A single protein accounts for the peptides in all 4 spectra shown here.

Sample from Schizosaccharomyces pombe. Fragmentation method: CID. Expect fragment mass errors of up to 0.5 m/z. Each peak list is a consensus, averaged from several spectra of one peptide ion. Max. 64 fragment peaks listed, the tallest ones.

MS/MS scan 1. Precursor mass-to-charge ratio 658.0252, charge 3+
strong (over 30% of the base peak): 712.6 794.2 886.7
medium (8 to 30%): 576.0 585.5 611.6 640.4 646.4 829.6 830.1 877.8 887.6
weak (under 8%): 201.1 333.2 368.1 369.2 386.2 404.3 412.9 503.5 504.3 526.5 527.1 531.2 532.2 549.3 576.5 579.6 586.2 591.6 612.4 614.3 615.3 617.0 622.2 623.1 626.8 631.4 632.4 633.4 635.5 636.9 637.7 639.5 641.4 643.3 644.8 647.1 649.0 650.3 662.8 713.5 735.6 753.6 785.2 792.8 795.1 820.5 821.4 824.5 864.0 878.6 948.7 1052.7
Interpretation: SLNAYTTAVNLALHVASAR (firm)
Peak annotations: b2 201.1; y4 404.3; y10 2+ 526.5; b5-H2O 531.2; b5 549.3; y11 2+ 576.0; y17-H2O 3+ 585.5; y12 2+ 611.6; y6 640.4; y6 isotope 641.4; b6 650.3; y14 2+ 712.6; y15 2+ 794.2; y8 824.5; y16 2+ 829.6; y17-H2O 2+ or y17-NH3 2+ 877.8; y17 2+ 886.7

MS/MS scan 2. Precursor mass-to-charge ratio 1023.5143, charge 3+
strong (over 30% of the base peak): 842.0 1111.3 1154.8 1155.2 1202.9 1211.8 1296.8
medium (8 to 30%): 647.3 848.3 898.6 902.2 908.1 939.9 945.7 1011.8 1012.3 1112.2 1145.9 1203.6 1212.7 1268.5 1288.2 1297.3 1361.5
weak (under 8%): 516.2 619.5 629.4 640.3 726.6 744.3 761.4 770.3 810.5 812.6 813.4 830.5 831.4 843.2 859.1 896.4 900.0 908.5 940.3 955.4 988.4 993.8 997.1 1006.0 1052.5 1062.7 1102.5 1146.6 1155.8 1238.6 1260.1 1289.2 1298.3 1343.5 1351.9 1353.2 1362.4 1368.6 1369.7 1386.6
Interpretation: SFIEGLNSPNTLIGSSNVADEIAVQAEHR (firm)
Peak annotations: b5-H2O 516.2; y5 640.3; b6 647.3; b7-NH3 744.3; b7 761.4; y7 810.5; y15 2+ 813.4; b8-NH3 831.4; y16 2+ 842.0; b8 848.3; y17 2+ 898.6; y26 3+ 908.1; y27 3+ or b9 945.7; y9 1052.5; y20 2+ 1062.7; y21 2+ 1111.3; y22 2+ 1154.8; y23 2+ 1211.8; y11 1238.6; y24 2+ 1268.5; y25 2+ 1296.8; y26 2+ 1361.5; b13-H2O 1368.6; b13-NH3 1369.7; b13 1386.6

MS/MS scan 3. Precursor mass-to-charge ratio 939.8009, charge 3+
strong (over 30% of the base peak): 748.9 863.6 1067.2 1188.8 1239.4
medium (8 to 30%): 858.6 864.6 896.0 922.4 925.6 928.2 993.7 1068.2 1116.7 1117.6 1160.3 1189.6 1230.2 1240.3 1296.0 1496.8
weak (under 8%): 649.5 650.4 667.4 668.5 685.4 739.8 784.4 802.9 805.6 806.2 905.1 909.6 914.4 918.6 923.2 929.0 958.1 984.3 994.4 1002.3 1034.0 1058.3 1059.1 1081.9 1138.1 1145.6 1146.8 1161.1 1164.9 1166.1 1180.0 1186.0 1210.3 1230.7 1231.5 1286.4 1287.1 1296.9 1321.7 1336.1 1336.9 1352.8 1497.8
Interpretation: INITGSVFDNFIPSFFSFGTHGDGIK (firm)
Peak annotations: b7-H2O 667.4; b7 685.4; y14 2+ 748.9; y8 784.4; y15 2+ 805.6; y9-NH3 914.4; y18 2+ 993.7; y19 2+ 1067.2; y20 2+ 1116.7; y21 2+ 1160.3; y22 2+ 1188.8; y23-H2O 2+ 1230.2; y23 2+ 1239.4; y24 2+ 1296.0; b12 1321.7; b25 2+ 1336.1; y25 2+ 1352.8; y14 1496.8; y14 isotope 1497.8

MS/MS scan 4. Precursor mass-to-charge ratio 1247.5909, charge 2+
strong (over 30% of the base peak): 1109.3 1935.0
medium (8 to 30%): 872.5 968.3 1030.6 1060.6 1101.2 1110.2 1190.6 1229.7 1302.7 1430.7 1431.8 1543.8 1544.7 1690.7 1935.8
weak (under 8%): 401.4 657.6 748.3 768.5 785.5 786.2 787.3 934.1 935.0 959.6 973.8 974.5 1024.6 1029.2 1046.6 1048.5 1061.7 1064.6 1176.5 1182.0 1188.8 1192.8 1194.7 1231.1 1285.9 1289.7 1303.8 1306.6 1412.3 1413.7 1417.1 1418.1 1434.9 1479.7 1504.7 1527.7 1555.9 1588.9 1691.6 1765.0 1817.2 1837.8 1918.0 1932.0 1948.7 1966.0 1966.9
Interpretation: NYPANPFFLQNQSTSQQQPER (firm)
Peak annotations: y3 401.4; y6-NH3 768.5; y6 785.5; y7 872.5; y16 2+ 968.3; b9-H2O 1046.6; y9 1060.6; y9 isotope 1061.7; b9 1064.6; y19 2+ 1109.3; y20 2+ 1190.6; b10 1192.8; b11-NH3 1289.7; y11 1302.7; y11 isotope 1303.8; b11 1306.6; y12-NH3 1413.7; y12 1430.7; y12 isotope 1431.8; b12 1434.9; b13-NH3 1504.7; y13 1543.8; y13 isotope 1544.7; y14 1690.7; y14 isotope 1691.6; y16-NH3 1918.0; y16 1935.0; y16 isotope 1935.8; b17 1966.0; b17 isotope 1966.9

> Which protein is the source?
Probable nucleoporin C890.06 (SPAC890.06, Q9URX8).

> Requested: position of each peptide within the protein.
INITGSVFDNFIPSFFSFGTHGDGIK (224-249), NYPANPFFLQNQSTSQQQPER (385-405), SFIEGLNSPNTLIGSSNVADEIAVQAEHR (689-717), SLNAYTTAVNLALHVASAR (871-889).

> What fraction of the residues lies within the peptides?
95 of 1315 residues (7%).